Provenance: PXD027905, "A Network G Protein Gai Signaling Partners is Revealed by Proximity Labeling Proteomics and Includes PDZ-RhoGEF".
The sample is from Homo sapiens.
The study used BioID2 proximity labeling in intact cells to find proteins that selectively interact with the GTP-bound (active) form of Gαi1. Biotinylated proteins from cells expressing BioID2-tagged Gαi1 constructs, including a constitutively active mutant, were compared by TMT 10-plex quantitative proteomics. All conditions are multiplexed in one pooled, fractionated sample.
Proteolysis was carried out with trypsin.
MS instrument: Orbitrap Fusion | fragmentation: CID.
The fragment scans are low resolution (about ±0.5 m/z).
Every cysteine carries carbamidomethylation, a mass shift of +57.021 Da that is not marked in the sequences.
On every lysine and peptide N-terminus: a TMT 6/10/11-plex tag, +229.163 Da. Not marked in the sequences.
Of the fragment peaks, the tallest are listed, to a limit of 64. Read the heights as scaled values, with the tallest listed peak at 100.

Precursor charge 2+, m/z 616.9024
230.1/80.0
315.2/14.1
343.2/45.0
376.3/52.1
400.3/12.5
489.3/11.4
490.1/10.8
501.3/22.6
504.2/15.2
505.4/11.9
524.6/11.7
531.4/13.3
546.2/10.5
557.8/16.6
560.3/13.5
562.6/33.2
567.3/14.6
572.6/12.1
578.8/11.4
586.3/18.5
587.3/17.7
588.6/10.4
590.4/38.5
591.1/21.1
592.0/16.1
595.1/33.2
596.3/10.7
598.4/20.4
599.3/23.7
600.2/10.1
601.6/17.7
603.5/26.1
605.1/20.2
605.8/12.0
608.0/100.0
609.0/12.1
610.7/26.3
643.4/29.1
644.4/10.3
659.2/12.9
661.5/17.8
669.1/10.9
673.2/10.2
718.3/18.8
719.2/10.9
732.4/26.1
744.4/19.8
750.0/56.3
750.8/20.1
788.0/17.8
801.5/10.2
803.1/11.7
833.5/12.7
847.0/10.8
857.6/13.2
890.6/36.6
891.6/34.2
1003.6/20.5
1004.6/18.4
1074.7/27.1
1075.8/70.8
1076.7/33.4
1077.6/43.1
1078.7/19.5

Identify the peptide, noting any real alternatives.
LGTAATIK 99%

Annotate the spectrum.
376.3,y1 +K
489.3,y2 +I
590.4,y3 +T
661.5,y4 +A
732.4,y5 +A
833.5,y6 +T
890.6,y7 +G
343.2,b1 +L
400.3,b2 +G
501.3,b3 +T
643.4,b5 +AA
744.4,b6 +T
857.6,b7 +I
315.2,a1
608.0,p-18(2+)

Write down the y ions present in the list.
y1, y2, y3, y4, y5, y6 and y7.

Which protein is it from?
Pecanex-like protein 1 (PCNX1, Q96RV3), residues 164 to 171.

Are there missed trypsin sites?
No, none.

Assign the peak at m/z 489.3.
The annotation at m/z 489.3 is y2, which stands for the last 2 residues (IK), charge 1+.